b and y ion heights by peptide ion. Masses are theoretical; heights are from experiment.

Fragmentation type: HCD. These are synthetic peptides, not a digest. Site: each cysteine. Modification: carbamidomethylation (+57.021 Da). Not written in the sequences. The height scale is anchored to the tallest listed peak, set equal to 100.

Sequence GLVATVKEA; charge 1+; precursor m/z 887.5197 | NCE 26
270.18 20 b3
341.22 14 b4
347.19 67 y3
442.27 44 b5
446.26 27 y4
541.33 30 b6
547.31 18 y5
618.35 18 y6
669.43 5 b7
717.41 6 y7
798.47 100 b8

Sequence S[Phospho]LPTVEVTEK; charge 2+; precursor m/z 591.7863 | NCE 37
147.11 38 y1
276.16 11 y2
377.20 33 y3
451.75 99 y8 2+
476.27 24 y4
605.31 40 y5
704.38 73 y6
805.43 100 y7
902.48 84 y8

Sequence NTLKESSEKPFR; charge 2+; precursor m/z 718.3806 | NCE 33
175.12 14 y1
216.10 47 b2
322.19 2 y2
329.18 16 b3
419.24 34 y3
457.28 3 b4
490.25 4 y8 2+
547.34 26 y4
554.29 38 y9 2+
586.32 16 b5
610.84 37 y10 2+
661.36 21 y11 2+
673.35 6 b6
676.38 8 y5
763.41 19 y6
850.44 66 y7
889.43 5 b8
979.48 100 y8
1017.52 7 b9
1107.58 67 y9
1220.66 18 y10
1261.64 2 b11

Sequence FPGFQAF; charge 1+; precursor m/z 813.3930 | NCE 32
166.09 15 y1
245.13 28 b2
302.15 100 b3
365.18 14 y3
449.22 33 b4
577.28 47 b5
648.31 37 b6
666.32 70 y6

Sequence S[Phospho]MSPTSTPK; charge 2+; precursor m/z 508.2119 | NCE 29
147.11 9 y1
244.17 50 y2
299.05 23 b2
315.68 16 y6 2+
345.21 7 y3
359.19 7 y7 2+
386.08 16 b3
432.25 7 y4
533.29 16 y5
630.35 100 y6
717.38 48 y7
848.42 1 y8

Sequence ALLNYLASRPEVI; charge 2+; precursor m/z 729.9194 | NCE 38
132.10 4 y1
185.13 76 b2
231.17 7 y2
298.21 17 b3
412.26 10 b4
457.27 17 y4
575.32 9 b5
613.37 12 y5
700.40 38 y6
771.44 100 y7
884.52 81 y8
1002.57 6 b9
1047.58 43 y9
1161.63 47 y10
1228.67 3 b11
1274.71 14 y11

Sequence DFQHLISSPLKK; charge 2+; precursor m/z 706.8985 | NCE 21
147.11 30 y1
263.10 9 b2
275.21 14 y2
391.16 12 b3
485.34 24 y4
511.82 35 y9 2+
528.22 43 b4
572.38 21 y5
575.85 33 y10 2+
641.30 73 b5
649.39 100 y11 2+
659.41 57 y6
754.39 58 b6
772.49 72 y7
841.42 16 b7
885.58 39 y8
928.45 13 b8
1022.64 35 y9
1138.59 33 b10
1150.69 3 y10
1266.68 16 b11